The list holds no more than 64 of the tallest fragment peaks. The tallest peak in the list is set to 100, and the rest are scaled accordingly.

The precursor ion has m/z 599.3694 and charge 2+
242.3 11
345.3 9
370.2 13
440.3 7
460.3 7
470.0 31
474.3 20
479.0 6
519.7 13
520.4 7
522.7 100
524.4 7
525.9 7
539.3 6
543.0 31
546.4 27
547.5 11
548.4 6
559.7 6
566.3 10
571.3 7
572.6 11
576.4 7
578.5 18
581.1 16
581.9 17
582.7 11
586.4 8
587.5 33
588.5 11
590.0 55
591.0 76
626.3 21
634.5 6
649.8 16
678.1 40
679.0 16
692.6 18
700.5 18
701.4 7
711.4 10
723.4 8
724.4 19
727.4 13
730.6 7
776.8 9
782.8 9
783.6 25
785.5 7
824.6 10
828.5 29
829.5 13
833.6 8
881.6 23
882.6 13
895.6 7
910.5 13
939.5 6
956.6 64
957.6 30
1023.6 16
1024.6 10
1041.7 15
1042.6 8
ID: LKQQLIEAVR (99%)
Modified residues: none
Molecular formula: C53H96N16O15
Calculated monoisotopic mass: 1196.7241 Da
Bond coverage: 8 of 9
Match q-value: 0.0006
Species: Chlamydomonas reinhardtii
Precursor neutral mass: 1196.724 Da
Order not shown by the fragments: A8-V9
Peak identities: {"345.3": "y3", "474.3": "y4", "587.5": "y5", "700.5": "y6", "828.5": "y7", "956.6": "y8", "479.0": "y8++", "543.0": "y9++", "242.3": "b2", "370.2": "b3", "724.4": "b6", "1023.6": "b9", "939.5": "y8-NH3", "590.0": "precursor-H2O++", "588.5": "y5 iso1", "701.4": "y6 iso1", "829.5": "y7 iso1", "957.6": "y8 iso1", "1024.6": "b9 iso1"}

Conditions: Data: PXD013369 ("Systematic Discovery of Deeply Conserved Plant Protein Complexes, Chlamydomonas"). The sample material stems from Chlamydomonas reinhardtii. The digesting enzyme was trypsin. The fragment scans are low resolution (about ±0.5 m/z).